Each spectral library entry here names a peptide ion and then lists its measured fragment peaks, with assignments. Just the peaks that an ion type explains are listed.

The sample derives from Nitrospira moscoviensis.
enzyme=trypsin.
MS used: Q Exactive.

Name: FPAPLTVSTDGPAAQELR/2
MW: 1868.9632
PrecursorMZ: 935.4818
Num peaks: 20
169.096 221 internal-PA
175.118 227 y1
183.148 233 internal-PL-CO
211.143 227 internal-PL
217.132 208 a2
226.118 107 internal-GPA
245.126 585 b2
288.201 292 y2
294.180 296 internal-PLT-H2O
312.190 194 internal-PLT
316.164 285 b3
379.231 115 internal-PAPL
545.306 210 y4
841.448 999 y8
1057.530 291 y10
1144.546 639 y11
1243.626 329 y12
1344.670 241 y13
1554.790 330 y15
1625.870 152 y16
Estimated confidence: 0.99